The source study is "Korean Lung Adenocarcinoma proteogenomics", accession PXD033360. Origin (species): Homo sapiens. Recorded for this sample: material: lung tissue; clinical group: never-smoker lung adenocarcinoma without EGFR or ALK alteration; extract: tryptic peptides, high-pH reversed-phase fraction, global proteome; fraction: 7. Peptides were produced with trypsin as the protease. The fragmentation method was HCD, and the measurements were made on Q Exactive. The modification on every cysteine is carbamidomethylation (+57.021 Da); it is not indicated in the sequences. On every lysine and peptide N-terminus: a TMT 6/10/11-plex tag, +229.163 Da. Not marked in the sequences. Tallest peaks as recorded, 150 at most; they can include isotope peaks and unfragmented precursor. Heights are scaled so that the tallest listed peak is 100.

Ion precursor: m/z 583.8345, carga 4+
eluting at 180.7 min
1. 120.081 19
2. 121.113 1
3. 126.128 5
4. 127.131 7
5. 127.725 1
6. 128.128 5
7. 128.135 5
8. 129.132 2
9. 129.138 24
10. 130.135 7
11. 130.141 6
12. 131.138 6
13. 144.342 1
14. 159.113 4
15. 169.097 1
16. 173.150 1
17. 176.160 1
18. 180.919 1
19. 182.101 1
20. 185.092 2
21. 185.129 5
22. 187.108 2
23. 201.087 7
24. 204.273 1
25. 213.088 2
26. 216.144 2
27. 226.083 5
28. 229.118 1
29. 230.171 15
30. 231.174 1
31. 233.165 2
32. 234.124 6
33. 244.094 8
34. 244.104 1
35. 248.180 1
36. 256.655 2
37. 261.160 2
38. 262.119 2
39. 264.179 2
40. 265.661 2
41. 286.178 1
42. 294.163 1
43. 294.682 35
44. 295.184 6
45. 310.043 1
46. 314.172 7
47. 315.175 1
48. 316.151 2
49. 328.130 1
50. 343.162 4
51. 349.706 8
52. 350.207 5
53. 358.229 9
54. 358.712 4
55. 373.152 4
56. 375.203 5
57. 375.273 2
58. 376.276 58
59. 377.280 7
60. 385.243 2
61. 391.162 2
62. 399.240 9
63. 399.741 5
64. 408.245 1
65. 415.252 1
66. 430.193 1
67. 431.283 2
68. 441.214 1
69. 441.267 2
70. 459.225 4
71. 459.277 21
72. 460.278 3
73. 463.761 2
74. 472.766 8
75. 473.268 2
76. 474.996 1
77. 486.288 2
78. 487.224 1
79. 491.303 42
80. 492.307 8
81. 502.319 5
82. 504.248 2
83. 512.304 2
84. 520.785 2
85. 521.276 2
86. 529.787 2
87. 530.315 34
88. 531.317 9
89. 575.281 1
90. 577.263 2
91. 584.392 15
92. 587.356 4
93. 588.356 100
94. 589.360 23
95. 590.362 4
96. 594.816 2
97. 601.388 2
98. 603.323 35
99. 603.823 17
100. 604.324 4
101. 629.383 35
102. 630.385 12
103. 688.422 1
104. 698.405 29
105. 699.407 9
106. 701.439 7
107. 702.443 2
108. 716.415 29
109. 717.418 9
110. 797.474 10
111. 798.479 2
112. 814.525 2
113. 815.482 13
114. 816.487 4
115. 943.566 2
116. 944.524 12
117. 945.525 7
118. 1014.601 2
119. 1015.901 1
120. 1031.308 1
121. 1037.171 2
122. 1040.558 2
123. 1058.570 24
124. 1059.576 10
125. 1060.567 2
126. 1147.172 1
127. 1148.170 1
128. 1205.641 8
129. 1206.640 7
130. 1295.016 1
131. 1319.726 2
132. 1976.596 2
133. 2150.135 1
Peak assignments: y1 = 376.276, y2 = 491.303, y3 = 588.356, y3^2 = 294.682, y4 = 701.439, y5 = 814.525, y6 = 943.566, y7 = 1014.601, b1 = 358.229, b2 = 459.277, b3 = 530.315, b4 = 629.383, b5 = 716.415, b6 = 815.482, b7 = 944.524, b8 = 1058.570, b9 = 1205.641, b2-18 = 441.267, b3-18 = 512.304, b5-18 = 698.405, b6-18 = 797.474, b8-18 = 1040.558, a2 = 431.283, a3 = 502.319, a4 = 601.388, a5 = 688.422, int VS-28 = 159.113, int VS-18 = 169.097, int PD-28 = 185.092, int IA = 185.129, int VS = 187.108, int AE = 201.087, int PD = 213.088, int EN-18 = 226.083, int VE = 229.118, int FI-28 = 233.165, int NF-28 = 234.124, int EN = 244.094, int FI = 261.160, int NF = 262.119, int VSV = 286.178, int IAE = 314.172, int SVE = 316.151, int VEN = 343.162, int ENF-18 = 373.152, int NFI = 375.203, int ENF = 391.162, int SVEN = 430.193, int ENFI = 504.248, Imm-F = 120.081, tag ion = 230.171, tag reporter = 126.128, tag reporter = 127.131, tag reporter = 128.128, tag reporter = 128.135, tag reporter = 129.132, tag reporter = 129.138, tag reporter = 130.135, tag reporter = 130.141, tag reporter = 131.138, tag ion iso1 = 231.174, y3^2 iso1 = 295.184, int IAE iso1 = 315.175, y1 iso1 = 377.280, b2 iso1 = 460.278, y2 iso1 = 492.307, b3 iso1 = 531.317, y3 iso1 = 589.360, y3 iso2 = 590.362, b4 iso1 = 630.385, b5-18 iso1 = 699.407, y4 iso1 = 702.443, b5 iso1 = 717.418, b6-18 iso1 = 798.479, b6 iso1 = 816.487, b7 iso1 = 945.525, b8 iso1 = 1059.576, b9 iso1 = 1206.640
Best match: QTAVSVENFIAELLPDK (confidence 0.99)
Chemical formula: C100[13C]8H176N22[15N]2O32 | Calculated monoisotopic mass: 2331.3092 Da | Mass error: -0.1 ppm | Explained intensity: 81% | Cleavages seen: 16 of 16 | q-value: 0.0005 | Species: Homo sapiens